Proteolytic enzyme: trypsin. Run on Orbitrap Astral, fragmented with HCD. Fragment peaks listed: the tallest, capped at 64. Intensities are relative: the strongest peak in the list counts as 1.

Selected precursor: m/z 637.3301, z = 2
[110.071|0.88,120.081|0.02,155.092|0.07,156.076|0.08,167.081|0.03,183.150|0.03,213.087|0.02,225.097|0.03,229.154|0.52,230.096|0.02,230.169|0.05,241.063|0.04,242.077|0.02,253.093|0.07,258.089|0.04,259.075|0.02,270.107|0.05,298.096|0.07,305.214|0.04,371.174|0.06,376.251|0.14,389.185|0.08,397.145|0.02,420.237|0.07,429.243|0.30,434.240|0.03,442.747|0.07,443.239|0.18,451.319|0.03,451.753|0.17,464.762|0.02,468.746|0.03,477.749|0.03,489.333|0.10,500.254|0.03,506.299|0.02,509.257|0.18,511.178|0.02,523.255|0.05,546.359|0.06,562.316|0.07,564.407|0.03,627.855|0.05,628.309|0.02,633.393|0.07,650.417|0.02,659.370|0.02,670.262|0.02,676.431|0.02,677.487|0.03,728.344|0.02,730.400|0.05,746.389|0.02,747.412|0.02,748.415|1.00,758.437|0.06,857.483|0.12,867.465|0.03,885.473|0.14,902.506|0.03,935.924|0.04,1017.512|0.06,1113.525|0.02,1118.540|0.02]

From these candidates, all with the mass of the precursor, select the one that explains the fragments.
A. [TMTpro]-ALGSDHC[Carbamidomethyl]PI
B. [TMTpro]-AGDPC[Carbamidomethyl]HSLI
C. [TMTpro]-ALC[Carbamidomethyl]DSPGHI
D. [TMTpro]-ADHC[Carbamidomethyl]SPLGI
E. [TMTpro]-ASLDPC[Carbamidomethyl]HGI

Choose A, [TMTpro]-ALGSDHC[Carbamidomethyl]PI. The number of matched b and y ions is 10 for A, 1 for B, 2 for C, 1 for D and 1 for E.

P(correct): 99%
Explained peaks: {"b5": 748.415, "immonium H": 110.071, "y2": 229.154, "b6²⁺": 443.239, "b6": 885.473, "b1": 376.251, "a6": 857.483, "b2": 489.333, "y3": 389.185, "int(HC[Carbamidomethyl])": 298.096, "b4": 633.393, "int(DH)": 253.093, "b3": 546.359, "y3-H2O": 371.174, "b7²⁺": 523.255, "b5-H2O": 730.400, "cleaved tag": 305.214, "int(C[Carbamidomethyl]P)": 258.089, "b6-H2O²⁺": 434.240, "int(DH-CO)": 225.097, "b6-H2O": 867.465, "int(GSDH)": 397.145, "int(C[Carbamidomethyl]P-CO)": 230.096}